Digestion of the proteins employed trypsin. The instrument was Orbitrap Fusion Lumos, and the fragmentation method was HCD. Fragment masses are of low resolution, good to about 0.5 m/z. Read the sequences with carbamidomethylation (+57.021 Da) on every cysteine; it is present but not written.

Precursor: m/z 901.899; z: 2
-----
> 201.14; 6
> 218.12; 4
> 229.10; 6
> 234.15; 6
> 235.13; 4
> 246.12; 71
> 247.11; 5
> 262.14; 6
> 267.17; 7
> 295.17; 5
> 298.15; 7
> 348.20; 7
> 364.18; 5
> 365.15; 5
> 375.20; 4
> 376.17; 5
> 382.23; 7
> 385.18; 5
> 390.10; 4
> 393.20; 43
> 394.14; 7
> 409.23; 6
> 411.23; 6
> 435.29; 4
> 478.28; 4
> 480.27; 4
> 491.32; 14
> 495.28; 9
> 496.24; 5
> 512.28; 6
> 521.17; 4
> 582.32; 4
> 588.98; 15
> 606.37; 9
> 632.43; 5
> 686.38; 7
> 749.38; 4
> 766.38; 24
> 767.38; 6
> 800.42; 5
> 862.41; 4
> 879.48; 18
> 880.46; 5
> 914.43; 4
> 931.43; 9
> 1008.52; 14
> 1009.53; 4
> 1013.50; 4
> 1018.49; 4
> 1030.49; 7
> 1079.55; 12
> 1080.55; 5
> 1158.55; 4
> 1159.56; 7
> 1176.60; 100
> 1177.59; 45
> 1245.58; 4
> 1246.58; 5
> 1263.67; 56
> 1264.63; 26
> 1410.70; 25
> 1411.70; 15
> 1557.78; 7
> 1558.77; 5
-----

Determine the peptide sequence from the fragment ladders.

At charge 2+, a precursor m/z of 901.899 gives a neutral mass of 1801.783 Da.

In the y series, reading runs from the C-terminus and begins at water plus a proton (19.018):
y? 491.32: +472.30 = a gap that this step does not resolve
y? 606.37: +115.05 = D
y? 766.38: +160.01 = C(+57.02)
y? 879.48: +113.10 = L/I
y? 1008.52: +129.04 = E
y? 1079.55: +71.03 = A
y? 1176.60: +97.05 = P
y? 1263.67: +87.07 = S
y? 1410.70: +147.03 = F
Subtracting the last y ion from MH+: 392.09 = a gap that this step does not resolve

b series, N-terminal residue first, counted from a proton (1.007):
b2 246.12: +245.11 = maybe M + N; order not shown
b3 393.20: +147.08 = F

What the steps support is [245.11 Da]FFSPAELCD[472.30 Da]; they leave the rest open. Read L as L or I.

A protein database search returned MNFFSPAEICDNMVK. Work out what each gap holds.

245.11 = MN (calculated 245.083)
472.30 = NMVK (calculated 472.247)
Peptide mass: 1801.784 Da (calculated).

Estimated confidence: firm
Fragment matches: 491.32: y_4 | 606.37: y_5 +D | 766.38: y_6 +C | 879.48: y_7 +I | 1008.52: y_8 +E | 1079.55: y_9 +A | 1176.60: y_10 +P | 588.98: y_10^2+ | 1263.67: y_11 +S | 632.43: y_11^2+ | 1410.70: y_12 +F | 246.12: b_2 +MN | 393.20: b_3 +F | 749.38: y_6-NH3 | 862.41: y_7-NH3 | 1158.55: y_10-H2O | 1159.56: y_10-NH3 | 1245.58: y_11-H2O | 1246.58: y_11-NH3 | 229.10: b_2-NH3 | 375.20: b_3-H2O | 376.17: b_3-NH3 | 218.12: a_2 | 365.15: a_3 | 512.28: a_4 | 394.14: b_3 isotope | 880.46: y_7 isotope | 1080.55: y_9 isotope | 1177.59: y_10 isotope | 1264.63: y_11 isotope | 1411.70: y_12 isotope